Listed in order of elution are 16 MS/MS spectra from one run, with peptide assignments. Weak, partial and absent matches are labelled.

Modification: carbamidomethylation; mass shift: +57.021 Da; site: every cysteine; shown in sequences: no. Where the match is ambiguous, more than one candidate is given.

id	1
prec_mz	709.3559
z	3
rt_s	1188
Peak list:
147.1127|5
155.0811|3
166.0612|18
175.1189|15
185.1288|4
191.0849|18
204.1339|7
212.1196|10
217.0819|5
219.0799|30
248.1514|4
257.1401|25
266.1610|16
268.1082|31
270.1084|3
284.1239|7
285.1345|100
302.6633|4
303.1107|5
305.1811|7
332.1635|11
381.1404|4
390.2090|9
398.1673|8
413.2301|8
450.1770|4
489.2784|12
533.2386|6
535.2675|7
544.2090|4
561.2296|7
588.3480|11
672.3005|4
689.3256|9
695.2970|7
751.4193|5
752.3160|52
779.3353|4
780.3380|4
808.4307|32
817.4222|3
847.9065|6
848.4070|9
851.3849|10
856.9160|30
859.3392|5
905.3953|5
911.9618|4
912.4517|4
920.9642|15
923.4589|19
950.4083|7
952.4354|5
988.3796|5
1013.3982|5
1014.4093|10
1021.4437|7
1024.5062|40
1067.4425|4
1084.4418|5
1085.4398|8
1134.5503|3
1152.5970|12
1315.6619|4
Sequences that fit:
  FHKPGENYKTDGYVVTNR at M+1 | 0.99
Explained intensity: 54%; Protein: glutamine--tRNA ligase (EmuJ_000248300, A0A087W1R7); Protein's organism: Echinococcus multilocularis
Fragment ions:
ion	m/z
b2	285.13
y9	1024.51
y7	808.43
y15^2	856.92
a2	257.14
y8	923.46
int(HK)	266.16
y1	175.12
y16^2	920.96
y10	1152.60
y4	489.28
y5	588.35
int(PGENYK)	689.33
y15-NH3^2	848.41
y3	390.21
b3	413.23
int(PGEN)	398.17
int(PGENY)	561.23
int(PGE)	284.12
y15-H2O^2	847.91
int(TD)	217.08
y16-NH3^2	912.45
y16-H2O^2	911.96
y11	1315.66
int(PG)	155.08

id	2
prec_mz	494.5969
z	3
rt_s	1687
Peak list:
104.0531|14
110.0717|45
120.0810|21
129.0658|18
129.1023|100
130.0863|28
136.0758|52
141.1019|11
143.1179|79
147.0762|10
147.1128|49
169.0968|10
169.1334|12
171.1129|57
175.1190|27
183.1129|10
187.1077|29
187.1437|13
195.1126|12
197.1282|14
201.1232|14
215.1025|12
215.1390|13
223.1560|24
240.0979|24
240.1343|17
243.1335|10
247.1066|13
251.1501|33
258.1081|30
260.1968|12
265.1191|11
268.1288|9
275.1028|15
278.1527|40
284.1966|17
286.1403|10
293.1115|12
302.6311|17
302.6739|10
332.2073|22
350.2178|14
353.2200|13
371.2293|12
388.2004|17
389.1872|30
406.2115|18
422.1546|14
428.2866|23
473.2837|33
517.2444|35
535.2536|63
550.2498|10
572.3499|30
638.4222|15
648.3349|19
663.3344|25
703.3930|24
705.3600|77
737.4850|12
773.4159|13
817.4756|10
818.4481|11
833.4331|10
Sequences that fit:
  LKEYELGIEQMK at M+1 | 0.99
Explained intensity: 44%; Protein: ATPase family AAA domain containing protein (EmuJ_000242000, A0A087W1Y9); Protein's organism: Echinococcus multilocularis
Fragment ions:
ion	m/z
y1-H2O	129.10
y6	705.36
y4	535.25
immonium Y	136.08
y1	147.11
y2	278.15
y4-H2O	517.24
y3-NH3	389.19
y1-NH3	130.09
b5	663.33
y5	648.33
y3	406.21
y3-H2O	388.20
int(LGI)	284.20
immonium M	104.05
int(EYE)	422.15
b3-H2O	353.22
b3	371.23
y7	818.45
b7	833.43
int(KEYE)	550.25
y4^2	268.13

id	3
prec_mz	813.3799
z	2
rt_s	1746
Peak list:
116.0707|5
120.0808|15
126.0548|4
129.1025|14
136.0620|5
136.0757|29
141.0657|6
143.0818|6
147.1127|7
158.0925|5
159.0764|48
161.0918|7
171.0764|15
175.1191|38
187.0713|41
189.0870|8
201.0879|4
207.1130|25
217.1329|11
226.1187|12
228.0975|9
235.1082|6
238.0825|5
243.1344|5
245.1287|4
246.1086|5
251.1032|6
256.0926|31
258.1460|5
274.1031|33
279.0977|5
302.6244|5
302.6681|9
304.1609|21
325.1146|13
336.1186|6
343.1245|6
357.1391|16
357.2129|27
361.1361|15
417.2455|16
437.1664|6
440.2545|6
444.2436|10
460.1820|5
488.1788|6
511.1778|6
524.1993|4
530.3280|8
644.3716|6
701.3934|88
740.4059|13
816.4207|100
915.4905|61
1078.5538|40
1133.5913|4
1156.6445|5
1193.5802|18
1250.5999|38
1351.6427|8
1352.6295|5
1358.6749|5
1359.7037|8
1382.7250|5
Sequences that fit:
  DASTGDYVDGNLIER at M+1 | 0.99
Explained intensity: 72%; Protein: Glycerol 3 phosphate acyltransferase 3 (EmuJ_000573200, A0A068Y0W2); Protein's organism: Echinococcus multilocularis
Fragment ions:
ion	m/z
y7	816.42
y6	701.39
y8	915.49
a2	159.08
b2	187.07
y9	1078.55
y11	1250.60
y1	175.12
b3	274.10
b3-H2O	256.09
immonium Y	136.08
y2	304.16
y10	1193.58
y3	417.25
b4-H2O	357.14
int(STGD)	361.14
int(ST-H2O)	171.08
y12	1351.64
int(ST)	189.09
y4	530.33
int(ST-CO)	161.09
y5	644.37
int(DY-CO)	251.10
int(TGDY)	437.17
int(GDY)	336.12
int(DY)	279.10
a3	246.11
int(IE)	243.13
y1-NH3	158.09

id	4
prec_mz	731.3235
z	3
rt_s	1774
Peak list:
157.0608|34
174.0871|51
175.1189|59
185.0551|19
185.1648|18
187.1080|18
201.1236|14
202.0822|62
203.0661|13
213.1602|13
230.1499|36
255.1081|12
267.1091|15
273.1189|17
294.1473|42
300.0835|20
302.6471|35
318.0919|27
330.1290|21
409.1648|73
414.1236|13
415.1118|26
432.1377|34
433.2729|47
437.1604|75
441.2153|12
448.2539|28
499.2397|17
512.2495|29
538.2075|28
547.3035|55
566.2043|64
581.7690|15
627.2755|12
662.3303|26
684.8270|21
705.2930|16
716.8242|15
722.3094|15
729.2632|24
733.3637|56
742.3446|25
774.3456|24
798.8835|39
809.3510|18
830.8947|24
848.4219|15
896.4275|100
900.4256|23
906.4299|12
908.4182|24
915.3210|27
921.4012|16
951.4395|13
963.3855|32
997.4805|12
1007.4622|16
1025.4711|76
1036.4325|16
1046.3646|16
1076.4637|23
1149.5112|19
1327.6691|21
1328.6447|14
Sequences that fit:
  NSDDVIDYNGDRTVDAFM[Oxidation]K at M+1 | 0.90
  N[Deamidated]SDDVIDYNGDRTVDAFM[Oxidation]K | 0.05
Explained intensity: 33%; Protein: Protein disulfide-isomerase (EmuJ_000094600, A0A087VY02); Protein's organism: Echinococcus multilocularis
Fragment ions for the leading candidate:
ion	m/z
b2	202.08
a2	174.09
y2	294.15
y14-CH4SO^2	798.88
y2-CH4SO	230.15
b4	432.14
y4	512.25
y4-CH4SO	448.25
int(SDD)	318.09
b4-NH3	415.11
y13-CH4SO^2	742.34
y14^2	830.89
y13^2	774.35
int(DDV)	330.13
y12-CH4SO^2	684.83
b3-NH3	300.08
b2-NH3	185.06
b9	1036.43
y12^2	716.82
b4-H2O	414.12
y3	441.22
y5	627.28

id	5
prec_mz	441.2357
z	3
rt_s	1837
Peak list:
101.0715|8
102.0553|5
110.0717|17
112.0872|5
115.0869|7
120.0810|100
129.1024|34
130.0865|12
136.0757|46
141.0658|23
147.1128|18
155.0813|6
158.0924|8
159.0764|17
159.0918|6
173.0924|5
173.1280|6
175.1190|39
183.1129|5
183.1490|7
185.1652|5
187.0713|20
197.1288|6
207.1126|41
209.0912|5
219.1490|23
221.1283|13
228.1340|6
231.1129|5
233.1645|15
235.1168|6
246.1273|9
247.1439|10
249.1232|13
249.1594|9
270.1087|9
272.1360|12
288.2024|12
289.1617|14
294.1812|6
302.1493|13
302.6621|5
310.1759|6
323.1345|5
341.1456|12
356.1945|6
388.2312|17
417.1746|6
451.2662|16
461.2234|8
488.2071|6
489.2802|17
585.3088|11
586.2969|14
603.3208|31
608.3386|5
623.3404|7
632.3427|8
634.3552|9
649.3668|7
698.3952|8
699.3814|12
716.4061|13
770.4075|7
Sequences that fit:
  ADATFVLNTVNR at M+1 | 0.99
Explained intensity: 50%; Protein: Expressed conserved protein (EmuJ_000573000, A0A068Y567); Protein's organism: Echinococcus multilocularis
Fragment ions:
ion	m/z
immonium F	120.08
y1	175.12
y5	603.32
int(FV-CO)	219.15
b2	187.07
y4	489.28
a2	159.08
y3	388.23
y5-NH3	586.30
y2	289.16
int(TF-CO)	221.13
int(TF)	249.12
y6	716.41
y2-NH3	272.14
y6-NH3	699.38
b4-H2O	341.15
y5-H2O	585.31
int(FV)	247.14
y6-H2O	698.40
y1-NH3	158.09
int(AT-H2O)	155.08
int(LN)	228.13
int(AT)	173.09
immonium R-NH3	112.09
int(TF-H2O)	231.11

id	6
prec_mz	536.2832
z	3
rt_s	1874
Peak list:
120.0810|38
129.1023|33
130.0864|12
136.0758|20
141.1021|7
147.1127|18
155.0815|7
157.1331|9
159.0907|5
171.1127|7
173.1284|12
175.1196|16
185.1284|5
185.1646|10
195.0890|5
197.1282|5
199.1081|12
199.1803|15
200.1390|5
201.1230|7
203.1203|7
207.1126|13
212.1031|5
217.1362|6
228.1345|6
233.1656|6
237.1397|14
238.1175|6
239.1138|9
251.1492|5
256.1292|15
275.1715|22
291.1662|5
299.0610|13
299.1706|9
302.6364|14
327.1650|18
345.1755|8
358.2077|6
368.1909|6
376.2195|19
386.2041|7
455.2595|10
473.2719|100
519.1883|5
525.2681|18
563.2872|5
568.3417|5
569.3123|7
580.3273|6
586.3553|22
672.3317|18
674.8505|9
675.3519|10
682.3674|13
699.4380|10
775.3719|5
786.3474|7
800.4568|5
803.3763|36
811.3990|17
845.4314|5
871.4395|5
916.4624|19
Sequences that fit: none found

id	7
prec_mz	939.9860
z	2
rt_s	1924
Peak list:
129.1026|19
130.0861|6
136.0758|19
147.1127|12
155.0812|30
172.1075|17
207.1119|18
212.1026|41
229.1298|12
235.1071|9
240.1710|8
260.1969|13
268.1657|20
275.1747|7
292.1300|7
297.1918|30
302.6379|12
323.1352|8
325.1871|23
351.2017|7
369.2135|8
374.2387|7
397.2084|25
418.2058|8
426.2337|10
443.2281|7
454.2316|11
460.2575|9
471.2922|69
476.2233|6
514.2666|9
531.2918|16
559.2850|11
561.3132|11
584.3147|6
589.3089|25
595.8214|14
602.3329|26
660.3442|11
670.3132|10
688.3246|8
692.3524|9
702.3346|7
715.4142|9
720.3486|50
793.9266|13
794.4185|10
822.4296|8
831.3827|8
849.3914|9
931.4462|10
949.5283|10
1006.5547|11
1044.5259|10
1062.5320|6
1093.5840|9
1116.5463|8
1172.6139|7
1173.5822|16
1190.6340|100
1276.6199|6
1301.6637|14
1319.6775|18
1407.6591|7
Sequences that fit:
  AYGPGLEPSGPHLMPNLK at M+1 | 0.99
Explained intensity: 67%; Protein: Filamin (EmuJ_000859700, A0A068YFL8); Protein's organism: Echinococcus multilocularis
Fragment ions:
ion	m/z
y11	1190.63
y4	471.29
int(PN)	212.10
int(GP)	155.08
y5	602.33
int(PGLE)	397.21
int(PSGPHL)	589.31
int(PNL)	325.19
int(PGL)	268.17
immonium Y	136.08
y1-H2O	129.10
y12	1319.68
a2	207.11
a6	531.29
y12-H2O	1301.66
y11^2	595.82
y15^2	793.93
y2	260.20
y1	147.11
y9	1006.55
b6	559.29
y12^2	660.34
y8	949.53
b7-H2O	670.31
b2	235.11
y6	715.41
y10	1093.58
b7	688.32
y16^2	822.43
y3	374.24
b3	292.13
b14	1407.66
y11-H2O	1172.61
int(PSGPH)	476.22
y1-NH3	130.09
b13	1276.62

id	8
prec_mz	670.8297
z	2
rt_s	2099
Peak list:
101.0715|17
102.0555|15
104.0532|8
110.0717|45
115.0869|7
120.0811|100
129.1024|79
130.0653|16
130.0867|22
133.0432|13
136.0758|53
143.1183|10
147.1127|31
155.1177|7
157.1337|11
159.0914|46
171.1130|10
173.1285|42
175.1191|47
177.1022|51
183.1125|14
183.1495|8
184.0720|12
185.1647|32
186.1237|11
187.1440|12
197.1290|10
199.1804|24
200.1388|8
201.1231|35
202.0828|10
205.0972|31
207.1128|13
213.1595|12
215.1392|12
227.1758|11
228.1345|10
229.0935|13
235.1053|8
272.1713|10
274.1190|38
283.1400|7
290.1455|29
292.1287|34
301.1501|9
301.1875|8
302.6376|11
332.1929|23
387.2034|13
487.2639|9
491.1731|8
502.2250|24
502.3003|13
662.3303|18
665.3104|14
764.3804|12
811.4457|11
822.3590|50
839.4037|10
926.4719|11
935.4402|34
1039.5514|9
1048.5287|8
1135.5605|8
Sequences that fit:
  GFSLLCCGLGQK at M+1 | 0.99
Explained intensity: 45%; Protein: Calpain A (EmuJ_000911200, A0A068Y9K5); Protein's organism: Echinococcus multilocularis
Fragment ions:
ion	m/z
immonium F	120.08
y1-H2O	129.10
a2	177.10
y7	822.36
b3-H2O	274.12
y8	935.44
b3	292.13
y1	147.11
b2	205.10
y3	332.19
y1-NH3	130.09
y6	662.33
immonium Q	101.07
immonium C(cam)	133.04
y5	502.30
b4-H2O	387.20
int(GLG)	228.13
y10	1135.56
y9	1048.53
int(LCCG)	491.17

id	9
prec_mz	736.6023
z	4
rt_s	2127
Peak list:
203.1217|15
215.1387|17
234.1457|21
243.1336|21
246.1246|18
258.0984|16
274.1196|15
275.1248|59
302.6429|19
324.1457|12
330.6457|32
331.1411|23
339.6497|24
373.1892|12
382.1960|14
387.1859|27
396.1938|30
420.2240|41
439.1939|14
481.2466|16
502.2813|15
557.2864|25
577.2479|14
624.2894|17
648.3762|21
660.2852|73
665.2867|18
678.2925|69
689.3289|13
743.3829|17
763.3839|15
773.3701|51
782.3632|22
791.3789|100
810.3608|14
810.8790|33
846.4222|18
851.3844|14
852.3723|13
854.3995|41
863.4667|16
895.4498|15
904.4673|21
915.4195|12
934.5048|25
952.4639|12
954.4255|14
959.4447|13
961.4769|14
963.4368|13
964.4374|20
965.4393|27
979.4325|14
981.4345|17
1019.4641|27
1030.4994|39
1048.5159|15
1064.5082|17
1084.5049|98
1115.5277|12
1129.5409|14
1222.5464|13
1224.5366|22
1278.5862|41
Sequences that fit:
  HHSTGGTLLGSWSGWVGHPEDSVHWSK at M+2 | 0.99
Explained intensity: 69%; Protein: Glucosidase 2 subunit beta (EmuJ_000532800, A0A068Y6W2); Protein's organism: Echinococcus multilocularis
Fragment ions:
ion	m/z
b8	791.38
y9	1084.50
b7-H2O	660.29
b7	678.29
b2	275.12
b8-H2O	773.37
y15^2	854.40
y11	1278.59
y3	420.22
b11-H2O	1030.50
y14^2	810.88
b7-H2O^2	330.65
b8^2	396.19
y18^2	1019.46
b8-H2O^2	387.19
y4	557.29
b7^2	339.65
int(GSW)	331.14
y13^2	782.36
b9	904.47
y2	234.15
int(SW-CO)	246.12
int(PEDSVH)	665.29
int(TL)	215.14
y6	743.38
b10^2	481.25
int(SW)	274.12
b11	1048.52
a8	763.38
int(DSVH)	439.19
b10	961.48
b6	577.25
y12^2	689.33
int(HW)	324.15

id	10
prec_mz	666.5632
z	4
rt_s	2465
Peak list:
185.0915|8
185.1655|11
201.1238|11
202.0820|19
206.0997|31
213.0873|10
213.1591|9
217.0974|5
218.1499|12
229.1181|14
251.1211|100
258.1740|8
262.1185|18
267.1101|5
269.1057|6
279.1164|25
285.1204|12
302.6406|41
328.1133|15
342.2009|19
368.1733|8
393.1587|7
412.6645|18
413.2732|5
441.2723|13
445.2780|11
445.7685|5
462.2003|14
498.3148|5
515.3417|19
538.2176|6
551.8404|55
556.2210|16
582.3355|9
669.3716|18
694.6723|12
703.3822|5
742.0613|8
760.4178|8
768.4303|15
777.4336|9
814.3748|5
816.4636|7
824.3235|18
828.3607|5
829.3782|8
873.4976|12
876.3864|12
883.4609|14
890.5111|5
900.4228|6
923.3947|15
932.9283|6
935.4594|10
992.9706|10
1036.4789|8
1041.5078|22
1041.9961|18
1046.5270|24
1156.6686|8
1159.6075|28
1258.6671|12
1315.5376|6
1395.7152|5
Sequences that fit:
  MFNSTPDDLDMHVIYDVSHNIAK at M+1 | 0.99
Explained intensity: 42%; Protein: RNA-splicing ligase RtcB homolog (EmuJ_001000200, A0A068YG30); Protein's organism: Echinococcus multilocularis
Fragment ions:
ion	m/z
a2	251.12
y10	1159.61
b2	279.12
y9	1046.53
y18^2	1041.51
y6	669.37
int(PDDLD)	556.22
int(PDD)	328.11
y7	768.43
y8	883.46
y11	1258.67
y2	218.15
y18^3	694.67
y2-NH3	201.12
y4	445.28
y16^2	935.46
y17^2	992.97
y5	582.34
int(MHV)	368.17
b3	393.16
y12	1395.72

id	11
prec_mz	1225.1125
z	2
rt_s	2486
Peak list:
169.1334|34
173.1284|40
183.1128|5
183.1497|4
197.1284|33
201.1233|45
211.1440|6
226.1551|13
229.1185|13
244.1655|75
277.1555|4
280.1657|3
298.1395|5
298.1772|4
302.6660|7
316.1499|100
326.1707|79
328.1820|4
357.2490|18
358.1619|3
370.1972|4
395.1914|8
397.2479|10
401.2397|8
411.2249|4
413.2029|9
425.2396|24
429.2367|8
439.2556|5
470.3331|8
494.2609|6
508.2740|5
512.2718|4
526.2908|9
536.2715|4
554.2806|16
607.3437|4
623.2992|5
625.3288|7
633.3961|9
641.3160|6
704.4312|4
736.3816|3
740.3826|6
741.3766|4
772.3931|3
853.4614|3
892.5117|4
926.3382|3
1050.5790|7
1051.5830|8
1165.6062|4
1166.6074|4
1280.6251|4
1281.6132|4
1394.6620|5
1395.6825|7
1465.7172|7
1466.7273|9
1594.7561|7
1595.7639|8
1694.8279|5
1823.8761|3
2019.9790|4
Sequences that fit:
  SIDLPVEVEANDDGTSTAYLLPK at M+2 | 0.95
Explained intensity: 84%; Protein: Filamin (EmuJ_000859700, A0A068YFL8); Protein's organism: Echinococcus multilocularis
Fragment ions:
ion	m/z
b3	316.15
int(DLP)	326.17
y2	244.17
b2	201.12
a2	173.13
int(PV-CO)	169.13
int(PV)	197.13
int(DLPV)	425.24
y3	357.25
int(PVEVE)	554.28
y2-H2O	226.16
int(ID)	229.12
y5	633.40
y14 M+1	1466.73
b5	526.29
y4	470.33
a4	401.24
b4	429.24
y15 M+1	1595.76
y10 M+1	1051.58
y10	1050.58
y14	1465.72
y15	1594.76
int(LP)	211.14
b2-H2O	183.11
int(IDLP)	439.26
b3-H2O	298.14
b5-H2O	508.27
y11 M+1	1166.61
int(LP-CO)	183.15
y11	1165.61
b4-H2O	411.22
y12	1280.63
b6-H2O	607.34
int(YL)	277.16
y8	892.51
y6	704.43
b8	853.46
b7-H2O	736.38
int(EVE)	358.16

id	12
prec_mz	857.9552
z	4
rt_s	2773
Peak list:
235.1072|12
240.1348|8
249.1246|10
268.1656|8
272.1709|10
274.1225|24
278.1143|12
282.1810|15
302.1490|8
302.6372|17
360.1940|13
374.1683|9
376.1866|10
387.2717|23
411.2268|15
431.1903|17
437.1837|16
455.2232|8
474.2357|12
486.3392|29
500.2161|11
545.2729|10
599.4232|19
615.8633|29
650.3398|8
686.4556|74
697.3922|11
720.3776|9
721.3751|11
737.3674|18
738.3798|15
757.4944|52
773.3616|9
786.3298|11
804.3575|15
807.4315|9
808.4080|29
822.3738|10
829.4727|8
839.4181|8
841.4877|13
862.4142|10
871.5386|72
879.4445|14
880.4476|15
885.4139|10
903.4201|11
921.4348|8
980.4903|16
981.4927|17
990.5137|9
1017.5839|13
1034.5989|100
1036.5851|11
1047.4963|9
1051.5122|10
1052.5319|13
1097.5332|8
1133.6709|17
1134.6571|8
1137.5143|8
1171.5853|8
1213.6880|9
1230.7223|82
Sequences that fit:
  EAFTSGQTVFSFAQKPLAESAPVYNASLVLVR at M+1 | 0.90
Explained intensity: 62%; Protein: NudC domain-containing protein 1 (EmuJ_000124100, A0A087VZ18); Protein's organism: Echinococcus multilocularis
Fragment ions:
ion	m/z
y9	1034.60
y11	1230.72
y6	686.46
y8	871.54
y7	757.49
y4	486.34
y11^2	615.86
y3	387.27
y5	599.42
y10	1133.67
b4-H2O	431.19
b8-H2O	804.36
int(PLAE)	411.23
int(PLA)	282.18
int(PVY)	360.19
y9-NH3	1017.58
int(PVYN)	474.24
int(YN)	278.11
int(FS)	235.11
b9-H2O	903.42
int(PVYNA)	545.27
b8	822.37
int(FT)	249.12
y11-NH3	1213.69
int(TSGQ)	374.17
b9	921.43
int(APV)	268.17
b11-H2O	1137.51

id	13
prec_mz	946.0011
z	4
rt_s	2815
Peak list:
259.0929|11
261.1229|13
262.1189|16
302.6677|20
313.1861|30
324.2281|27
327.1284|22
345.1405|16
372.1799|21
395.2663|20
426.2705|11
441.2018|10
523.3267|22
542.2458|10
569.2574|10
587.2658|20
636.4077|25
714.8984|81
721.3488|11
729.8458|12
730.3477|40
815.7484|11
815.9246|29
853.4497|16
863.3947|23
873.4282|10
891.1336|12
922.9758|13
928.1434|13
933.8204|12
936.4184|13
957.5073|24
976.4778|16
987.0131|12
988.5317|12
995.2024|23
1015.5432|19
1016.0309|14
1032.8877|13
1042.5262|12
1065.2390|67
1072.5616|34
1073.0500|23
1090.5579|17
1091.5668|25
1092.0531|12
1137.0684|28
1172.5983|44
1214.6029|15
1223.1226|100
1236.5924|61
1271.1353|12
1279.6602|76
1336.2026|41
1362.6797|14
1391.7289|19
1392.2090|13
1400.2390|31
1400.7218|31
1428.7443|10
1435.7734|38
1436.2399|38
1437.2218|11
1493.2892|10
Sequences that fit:
  LEENTPLLAQLITAENGKVDSDARGEISSAIQQLR at M+1 | 0.98
Explained intensity: 69%; Protein: Succinate-semialdehyde dehydrogenase, mitochondrial (EmuJ_000329900, A0A068XTC5); Protein's organism: Echinococcus multilocularis
Fragment ions:
ion	m/z
y23^2	1223.12
y13^2	714.90
y24^2	1279.66
y30^3	1065.24
y22^2	1172.60
y25^2	1336.20
y27^2	1435.77
y20^2	1072.56
y26^2	1400.24
int(LAQ)	313.19
y15^2	815.92
y21^2	1137.07
int(PLL)	324.23
b10-H2O	1091.57
int(PLLAQL)	636.41
y27^3	957.51
y28^3	995.20
int(PLLAQ)	523.33
int(ENT-H2O)	327.13
b3	372.18
int(PLLA)	395.27
b5	587.27
y19^2	1015.54
y26-NH3^2	1391.73
y24^3	853.45
int(ENT)	345.14
y23-NH3^2	1214.60
y17^2	922.98
y29^3	1032.89
y25^3	891.13
y26^3	933.82
y18^2	987.01
y24-NH3^2	1271.14
int(LLAQ)	426.27
int(EE)	259.09
y23^3	815.75
b5-H2O	569.26
y16^2	873.43

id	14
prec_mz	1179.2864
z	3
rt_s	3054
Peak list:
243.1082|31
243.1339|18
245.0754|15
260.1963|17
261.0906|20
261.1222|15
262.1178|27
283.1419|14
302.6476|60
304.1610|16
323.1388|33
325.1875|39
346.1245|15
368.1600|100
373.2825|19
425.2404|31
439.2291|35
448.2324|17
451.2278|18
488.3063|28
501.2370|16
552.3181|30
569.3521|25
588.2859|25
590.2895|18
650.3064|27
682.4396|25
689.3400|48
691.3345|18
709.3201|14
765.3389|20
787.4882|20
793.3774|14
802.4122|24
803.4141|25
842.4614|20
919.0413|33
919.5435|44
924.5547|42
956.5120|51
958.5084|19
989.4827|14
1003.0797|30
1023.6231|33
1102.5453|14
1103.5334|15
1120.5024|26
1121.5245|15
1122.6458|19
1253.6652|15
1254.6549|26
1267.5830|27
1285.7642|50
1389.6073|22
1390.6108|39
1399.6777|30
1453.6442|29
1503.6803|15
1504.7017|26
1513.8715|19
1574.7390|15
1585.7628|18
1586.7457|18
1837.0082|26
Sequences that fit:
  GFYVNQTTDEIFNPAPVQNIYVVHSLVDLLK at M+2 | 0.85
Explained intensity: 35%; Protein: Eukaryotic translation initiation (EmuJ_000129400, A0A087VYW1); Protein's organism: Echinococcus multilocularis
Fragment ions:
ion	m/z
b3	368.16
y11	1285.76
y16^2 M+1	919.54
y8	924.55
int(PVQ)	325.19
int(PVQN)	439.23
y9	1023.62
y16^2	919.04
y18^2	1003.08
int(PVQNI)	552.32
y4	488.31
y6-H2O	682.44
y7	787.49
y3	373.28
y2	260.20
int(TDE)	346.12
int(NPA)	283.14
b6	709.32

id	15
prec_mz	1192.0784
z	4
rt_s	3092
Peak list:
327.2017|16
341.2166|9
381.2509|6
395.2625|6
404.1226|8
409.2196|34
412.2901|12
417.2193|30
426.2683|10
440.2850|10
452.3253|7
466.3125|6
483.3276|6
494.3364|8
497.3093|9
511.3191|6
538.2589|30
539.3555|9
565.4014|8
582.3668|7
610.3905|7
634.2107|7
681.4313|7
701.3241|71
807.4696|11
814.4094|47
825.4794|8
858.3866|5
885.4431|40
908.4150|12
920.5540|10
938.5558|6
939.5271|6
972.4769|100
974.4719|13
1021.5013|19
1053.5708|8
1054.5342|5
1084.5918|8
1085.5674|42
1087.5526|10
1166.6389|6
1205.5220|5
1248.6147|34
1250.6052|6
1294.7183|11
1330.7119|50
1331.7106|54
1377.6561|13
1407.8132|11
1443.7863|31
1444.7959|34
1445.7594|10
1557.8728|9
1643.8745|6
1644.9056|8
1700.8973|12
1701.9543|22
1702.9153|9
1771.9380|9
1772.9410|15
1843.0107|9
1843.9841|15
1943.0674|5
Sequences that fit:
  LKPLIYQN[Deamidated]GGPIIMIQLENEYGSYFTCDQEYLSALYEYAR at M+1 | 0.45
  LKPLIYQNGGPIIMIQLEN[Deamidated]EYGSYFTCDQEYLSALYEYAR at M+1 | 0.25
  LKPLIYQNGGPIIMIQLENEYGSYFTCDQEYLSALYEYAR at M+2 | 0.05
  LKPLIYQNGGPIIMIQ[Deamidated]LENEYGSYFTCDQEYLSALYEYAR at M+1 | 0.05
Fragment ions for the leading candidate:
ion	m/z
y8	972.48
y5	701.32
y6	814.41
y9	1085.57
y7	885.44
y10	1248.61
y3	409.22
y4	538.26
y11	1377.66
int(CDQ)	404.12
b5	565.40
b4	452.33
int(GPII)	381.25
b17-H2O^2	938.56

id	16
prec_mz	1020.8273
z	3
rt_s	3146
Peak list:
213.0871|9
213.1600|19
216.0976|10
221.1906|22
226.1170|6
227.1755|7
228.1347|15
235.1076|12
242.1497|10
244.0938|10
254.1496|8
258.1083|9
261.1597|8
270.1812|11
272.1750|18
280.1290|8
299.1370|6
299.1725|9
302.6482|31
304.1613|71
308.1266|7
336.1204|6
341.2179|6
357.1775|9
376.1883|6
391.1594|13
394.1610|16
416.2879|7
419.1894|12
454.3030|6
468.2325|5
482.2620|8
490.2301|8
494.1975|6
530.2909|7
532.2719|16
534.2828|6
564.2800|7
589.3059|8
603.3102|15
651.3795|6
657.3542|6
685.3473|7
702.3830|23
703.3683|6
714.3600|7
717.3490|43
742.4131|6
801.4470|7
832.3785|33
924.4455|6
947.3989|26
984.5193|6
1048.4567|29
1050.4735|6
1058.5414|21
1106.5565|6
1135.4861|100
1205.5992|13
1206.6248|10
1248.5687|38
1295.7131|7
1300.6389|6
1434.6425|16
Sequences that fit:
  VLFDQVVEQFLSGYWISTDDGQLDER at M+1 | 0.99
Explained intensity: 66%; Protein: Myosin XV (EmuJ_001038000, A0A068YKH5); Protein's organism: Echinococcus multilocularis
Fragment ions:
ion	m/z
y10	1135.49
y2	304.16
y6	717.35
y11	1248.57
y7	832.38
y9	1048.46
y8	947.40
b6	702.38
b9	1058.54
b2	213.16
y12	1434.64
y4	532.27
int(QV)	228.13
b5	603.31
int(FDQ)	391.16
b10	1205.60
y3	419.19
int(DQ-CO)	216.10
int(QL)	242.15
int(DQ)	244.09
int(VEQ)	357.18
int(GQL)	299.17
int(EQ)	258.11
int(LF)	261.16
int(FDQV)	490.23
b7	801.45
b6-NH3	685.35
int(LFD)	376.19

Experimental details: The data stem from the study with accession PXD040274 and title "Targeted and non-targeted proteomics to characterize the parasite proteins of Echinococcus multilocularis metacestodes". Species: Echinococcus multilocularis. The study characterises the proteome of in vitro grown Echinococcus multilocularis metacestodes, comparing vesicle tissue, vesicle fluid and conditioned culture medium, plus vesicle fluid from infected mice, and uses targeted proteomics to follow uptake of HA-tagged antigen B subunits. The sample: material: metacestode vesicle tissue; method: nanoLC C18, Q Exactive, data-dependent label-free. Digestion protease: trypsin. MS2 fragmentation method: HCD.